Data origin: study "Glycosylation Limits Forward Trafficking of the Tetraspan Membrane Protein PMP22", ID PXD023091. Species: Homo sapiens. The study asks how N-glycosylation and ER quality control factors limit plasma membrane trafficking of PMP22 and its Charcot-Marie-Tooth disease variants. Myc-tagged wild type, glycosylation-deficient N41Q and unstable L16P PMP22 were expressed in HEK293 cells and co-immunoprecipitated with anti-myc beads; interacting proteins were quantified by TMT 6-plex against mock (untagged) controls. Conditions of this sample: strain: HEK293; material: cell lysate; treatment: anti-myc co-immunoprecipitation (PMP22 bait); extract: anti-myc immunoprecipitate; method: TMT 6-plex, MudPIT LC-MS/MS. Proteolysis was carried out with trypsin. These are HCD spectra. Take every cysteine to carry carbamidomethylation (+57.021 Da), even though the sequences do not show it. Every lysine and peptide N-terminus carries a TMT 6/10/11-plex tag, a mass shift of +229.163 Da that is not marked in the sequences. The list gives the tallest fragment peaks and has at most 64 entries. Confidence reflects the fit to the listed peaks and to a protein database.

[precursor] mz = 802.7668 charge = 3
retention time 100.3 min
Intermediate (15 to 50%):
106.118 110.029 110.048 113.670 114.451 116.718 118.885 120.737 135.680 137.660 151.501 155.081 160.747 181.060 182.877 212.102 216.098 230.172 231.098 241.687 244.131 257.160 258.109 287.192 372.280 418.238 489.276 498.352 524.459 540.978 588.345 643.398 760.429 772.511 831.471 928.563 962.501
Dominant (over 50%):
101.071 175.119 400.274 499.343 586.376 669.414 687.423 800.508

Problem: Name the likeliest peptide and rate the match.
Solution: GLVSTLQSATEQMAATVAGSVR
Chance of being right: 0.99

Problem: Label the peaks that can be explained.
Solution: y1 175.119, y4 418.238, y5 489.276, y6 588.345, y8 760.429, y9 831.471, y10 962.501, b1 287.192, b2 400.274, b3 499.343, b4 586.376, b5 687.423, b6 800.508, b7 928.563, y2-NH3 257.160, b5-H2O 669.414, a2 372.280, a6 772.511, QS internal 216.098, TE internal 231.098, AAT internal 244.131, EQ internal 258.109, imm(Q) 101.071, intact tag 230.172